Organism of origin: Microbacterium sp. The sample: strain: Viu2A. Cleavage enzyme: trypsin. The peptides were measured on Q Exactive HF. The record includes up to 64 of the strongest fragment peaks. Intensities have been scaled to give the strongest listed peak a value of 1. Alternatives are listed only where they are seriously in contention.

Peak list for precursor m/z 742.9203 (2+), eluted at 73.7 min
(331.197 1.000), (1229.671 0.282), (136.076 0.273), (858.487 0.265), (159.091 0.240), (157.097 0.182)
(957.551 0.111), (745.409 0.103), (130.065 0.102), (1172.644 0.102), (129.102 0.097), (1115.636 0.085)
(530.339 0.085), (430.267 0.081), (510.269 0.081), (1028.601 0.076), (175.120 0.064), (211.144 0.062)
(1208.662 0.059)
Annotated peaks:
331.197  y3+
430.267  y4+
745.409  y7+
858.487  y8+
957.551  y9+
1028.601  y10+
1115.636  y11+
1172.644  y12+
1229.671  y13+
157.097  b2+
510.269  b7-H2O+
129.102  a2+
Candidate: VGVGGSAVLTDVVPSK 0.99
Measured neutral mass: 1483.826 Da | Residues the ladder does not order: V1-G2, T10-V12, P14-K16